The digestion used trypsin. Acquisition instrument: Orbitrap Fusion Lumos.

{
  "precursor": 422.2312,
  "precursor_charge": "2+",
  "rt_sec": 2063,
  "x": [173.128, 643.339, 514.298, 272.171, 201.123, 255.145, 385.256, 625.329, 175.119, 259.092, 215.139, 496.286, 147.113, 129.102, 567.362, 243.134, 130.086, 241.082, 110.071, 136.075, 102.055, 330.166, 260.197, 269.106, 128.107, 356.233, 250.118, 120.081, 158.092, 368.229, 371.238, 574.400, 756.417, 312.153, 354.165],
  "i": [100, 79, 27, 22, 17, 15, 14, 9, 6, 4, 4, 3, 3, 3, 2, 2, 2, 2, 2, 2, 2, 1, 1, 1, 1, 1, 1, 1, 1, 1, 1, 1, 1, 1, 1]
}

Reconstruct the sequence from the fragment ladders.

With m/z 422.2312 and charge 2+, the precursor has a neutral mass of 842.448 Da.

y series (read from the C-terminus; start 19.018, water plus a proton):
y1 175.119: +156.101 = R
y2 272.171: +97.052 = P
y3 385.256: +113.085 = L/I
y4 514.298: +129.042 = E
y5 643.339: +129.041 = E
y6 756.417: +113.078 = L/I
Between the last y ion and the whole peptide (MH+): 87.04 = S

b series read N-terminus first; origin at a proton (1.007):
b2 201.123: +200.116 = a gap (could be L/I + S, or T + V, in either order)
b3 330.166: +129.043 = E

Matched peptide: SLEEIPR. Calculated mass: 842.450 Da. These steps cannot tell L from I.

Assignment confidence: confident, 99%
Matched peaks: immonium E at 102.06, y1-17 at 158.09, a2 at 173.13, y1 at 175.12, b2 at 201.12, internal-LE-28 at 215.14, internal-EE-18 at 241.08, internal-LE at 243.13, y2-17 at 255.15, internal-EE at 259.09, y2 at 272.17, b3-18 at 312.15, b3 at 330.17, y3-17 at 368.23, y3 at 385.26, y4-18 at 496.29, y4 at 514.30, y5-18 at 625.33, y5 at 643.34, y6 at 756.42